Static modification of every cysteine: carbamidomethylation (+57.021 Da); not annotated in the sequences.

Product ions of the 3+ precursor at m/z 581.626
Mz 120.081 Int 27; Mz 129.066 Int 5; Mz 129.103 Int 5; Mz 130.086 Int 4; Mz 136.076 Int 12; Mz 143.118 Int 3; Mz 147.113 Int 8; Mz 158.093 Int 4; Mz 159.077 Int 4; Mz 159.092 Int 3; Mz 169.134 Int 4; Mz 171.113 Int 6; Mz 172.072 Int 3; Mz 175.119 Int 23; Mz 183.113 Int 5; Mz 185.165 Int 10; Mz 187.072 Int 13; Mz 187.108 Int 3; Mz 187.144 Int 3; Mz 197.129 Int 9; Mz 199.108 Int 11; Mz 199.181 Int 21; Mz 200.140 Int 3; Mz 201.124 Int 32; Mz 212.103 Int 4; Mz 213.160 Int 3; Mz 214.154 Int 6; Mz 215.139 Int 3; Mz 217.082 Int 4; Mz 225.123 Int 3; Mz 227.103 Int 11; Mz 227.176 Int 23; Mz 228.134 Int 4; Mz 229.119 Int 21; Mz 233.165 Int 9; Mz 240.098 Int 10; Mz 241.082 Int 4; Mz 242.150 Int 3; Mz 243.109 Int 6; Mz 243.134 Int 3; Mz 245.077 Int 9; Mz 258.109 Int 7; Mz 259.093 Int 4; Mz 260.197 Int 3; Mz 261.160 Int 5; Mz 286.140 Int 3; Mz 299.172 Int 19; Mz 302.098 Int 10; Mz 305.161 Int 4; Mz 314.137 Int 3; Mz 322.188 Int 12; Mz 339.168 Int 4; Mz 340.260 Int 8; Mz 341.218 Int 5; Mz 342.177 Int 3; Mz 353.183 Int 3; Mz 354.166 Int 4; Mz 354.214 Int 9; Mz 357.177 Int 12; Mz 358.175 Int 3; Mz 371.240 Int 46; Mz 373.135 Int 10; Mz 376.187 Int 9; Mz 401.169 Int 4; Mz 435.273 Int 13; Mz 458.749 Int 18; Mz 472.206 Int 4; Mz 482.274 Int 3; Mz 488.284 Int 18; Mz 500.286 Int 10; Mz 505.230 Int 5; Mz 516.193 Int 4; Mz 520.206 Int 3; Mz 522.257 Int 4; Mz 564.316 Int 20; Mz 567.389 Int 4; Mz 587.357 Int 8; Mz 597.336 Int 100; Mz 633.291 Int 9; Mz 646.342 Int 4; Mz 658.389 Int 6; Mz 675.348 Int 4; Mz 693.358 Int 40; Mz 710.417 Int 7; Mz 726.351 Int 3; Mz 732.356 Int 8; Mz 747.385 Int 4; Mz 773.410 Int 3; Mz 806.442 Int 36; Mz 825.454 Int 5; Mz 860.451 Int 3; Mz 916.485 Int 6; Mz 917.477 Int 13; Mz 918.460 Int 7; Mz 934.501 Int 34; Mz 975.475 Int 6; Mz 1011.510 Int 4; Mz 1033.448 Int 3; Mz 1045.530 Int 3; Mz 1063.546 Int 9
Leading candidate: FLDEQVGEDLPEPVR (confidence 0.99)
Modified residues: none
Chemical formula: C77H119N19O27
Calculated mass: 1741.8523 Da
Backbone bonds with an ion: 11 of 14
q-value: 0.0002
Order not shown by the fragments: F1-L2, G7-E8, P13-V14
Peak labels:
120.081 → imm(F)
158.093 → y1-NH3
175.119 → y1
233.165 → a2
261.160 → b2
286.140 → VGE internal
299.172 → y5++
302.098 → GED internal
339.168 → EQV-H2O internal
354.214 → y3-NH3
357.177 → EQV internal
358.175 → b3-H2O
371.240 → y3
373.135 → DEQ internal
376.187 → b3
401.169 → VGED internal
472.206 → DEQV internal
482.274 → y4-H2O
500.286 → y4
505.230 → b4
597.336 → y5
633.291 → b5
710.417 → y6
732.356 → b6
825.454 → y7
1011.510 → y9
1033.448 → b9

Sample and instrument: Cleaved with trypsin. Peptide fragmentation: HCD.